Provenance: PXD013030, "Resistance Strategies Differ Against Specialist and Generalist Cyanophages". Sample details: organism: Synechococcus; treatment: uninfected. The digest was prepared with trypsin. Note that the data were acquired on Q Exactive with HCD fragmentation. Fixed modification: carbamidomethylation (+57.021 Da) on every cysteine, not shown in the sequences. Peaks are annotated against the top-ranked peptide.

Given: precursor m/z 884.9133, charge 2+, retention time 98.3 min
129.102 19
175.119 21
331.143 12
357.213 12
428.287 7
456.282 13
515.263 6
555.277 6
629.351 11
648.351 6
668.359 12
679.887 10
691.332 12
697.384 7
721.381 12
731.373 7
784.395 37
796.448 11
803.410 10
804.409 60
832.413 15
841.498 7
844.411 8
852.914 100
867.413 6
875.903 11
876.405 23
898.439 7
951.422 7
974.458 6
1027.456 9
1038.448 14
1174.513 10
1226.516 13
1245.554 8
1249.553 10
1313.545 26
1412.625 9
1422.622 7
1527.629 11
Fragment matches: 175.119 (y1) | 951.422 (y8) | 1038.448 (y9) | 1226.516 (y11) | 1313.545 (y12) | 1412.625 (y13) | 1527.629 (y14) | 357.213 (b3) | 456.282 (b4) | 731.373 (b7) | 974.458 (y9-64) | 1249.553 (y12-64) | 428.287 (a4) | 852.914 (p-64^2) | 875.903 (p-18^2) | 876.405 (p-17^2)
Top hit: KLDVSGMSGNTM[+15.9949]EIDR (confidence 90%)
Elemental formula: C70H121N21O28S2
Mass error: -0.6 ppm
Share of listed intensity explained: 48%
Bond coverage: 7 of 15